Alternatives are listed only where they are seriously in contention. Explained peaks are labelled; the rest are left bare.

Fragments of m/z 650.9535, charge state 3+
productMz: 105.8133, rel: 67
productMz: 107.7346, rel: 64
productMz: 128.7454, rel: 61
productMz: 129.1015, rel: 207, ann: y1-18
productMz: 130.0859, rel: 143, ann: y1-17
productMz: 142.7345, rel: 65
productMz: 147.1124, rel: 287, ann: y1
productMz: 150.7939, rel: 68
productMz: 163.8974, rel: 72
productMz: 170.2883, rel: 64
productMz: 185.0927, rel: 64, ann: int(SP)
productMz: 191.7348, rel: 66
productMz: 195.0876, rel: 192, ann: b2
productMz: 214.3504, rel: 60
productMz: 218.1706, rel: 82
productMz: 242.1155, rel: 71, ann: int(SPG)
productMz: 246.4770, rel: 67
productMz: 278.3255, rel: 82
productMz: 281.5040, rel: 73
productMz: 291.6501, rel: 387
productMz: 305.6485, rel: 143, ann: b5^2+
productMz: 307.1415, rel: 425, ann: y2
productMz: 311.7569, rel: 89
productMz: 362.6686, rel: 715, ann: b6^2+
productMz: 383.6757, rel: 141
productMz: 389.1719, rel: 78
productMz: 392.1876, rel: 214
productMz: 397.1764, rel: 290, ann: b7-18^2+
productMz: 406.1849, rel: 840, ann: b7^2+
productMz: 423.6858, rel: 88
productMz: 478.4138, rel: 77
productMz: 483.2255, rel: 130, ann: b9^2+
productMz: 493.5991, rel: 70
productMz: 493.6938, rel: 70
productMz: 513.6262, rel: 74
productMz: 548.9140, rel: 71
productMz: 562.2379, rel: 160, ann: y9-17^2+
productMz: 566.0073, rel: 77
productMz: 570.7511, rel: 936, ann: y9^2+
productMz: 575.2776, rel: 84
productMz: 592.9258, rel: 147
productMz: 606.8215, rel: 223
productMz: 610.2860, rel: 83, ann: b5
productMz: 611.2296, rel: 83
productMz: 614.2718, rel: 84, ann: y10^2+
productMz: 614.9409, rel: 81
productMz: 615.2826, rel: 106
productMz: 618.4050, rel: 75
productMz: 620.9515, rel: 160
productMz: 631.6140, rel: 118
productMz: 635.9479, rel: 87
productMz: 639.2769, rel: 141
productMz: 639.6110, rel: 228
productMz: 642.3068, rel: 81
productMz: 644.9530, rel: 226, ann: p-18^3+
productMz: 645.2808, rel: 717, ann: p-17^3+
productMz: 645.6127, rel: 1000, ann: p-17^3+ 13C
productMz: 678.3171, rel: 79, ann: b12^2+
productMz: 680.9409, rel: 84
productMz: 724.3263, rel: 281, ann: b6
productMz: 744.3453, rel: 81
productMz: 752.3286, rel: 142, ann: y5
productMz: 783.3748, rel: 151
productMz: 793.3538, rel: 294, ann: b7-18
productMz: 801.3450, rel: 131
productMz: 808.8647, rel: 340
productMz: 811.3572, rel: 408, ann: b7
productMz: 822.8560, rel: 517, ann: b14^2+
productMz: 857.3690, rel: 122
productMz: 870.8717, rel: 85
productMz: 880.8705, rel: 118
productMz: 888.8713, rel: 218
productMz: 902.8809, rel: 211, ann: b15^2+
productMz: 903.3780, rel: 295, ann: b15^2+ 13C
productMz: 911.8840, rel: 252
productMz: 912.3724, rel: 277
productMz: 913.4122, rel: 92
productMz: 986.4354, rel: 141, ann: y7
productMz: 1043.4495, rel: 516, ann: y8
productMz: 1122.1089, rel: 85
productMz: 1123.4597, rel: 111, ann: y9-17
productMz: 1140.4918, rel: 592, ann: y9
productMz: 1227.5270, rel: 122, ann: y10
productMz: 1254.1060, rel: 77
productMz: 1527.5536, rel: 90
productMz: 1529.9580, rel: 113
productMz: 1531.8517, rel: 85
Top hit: GHRC[Carbamidomethyl]VNSPGSFRC[Carbamidomethyl]EC[Carbamidomethyl]K
Probability correct: 99%
Runners-up: none
Modified residues: carbamidomethylation on C4, carbamidomethylation on C13 and carbamidomethylation on C15
Mass error: -1.0 ppm
Explained intensity: 62%
Backbone bonds with an ion: 10 of 15
Observed mass: 1949.839 Da
Order taken from the database: G1-H2, R3-V5, S10-F11, C13-E14

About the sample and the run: The biological material was derived from Homo sapiens. Proteolytic enzyme: trypsin. Fragmentation method: HCD.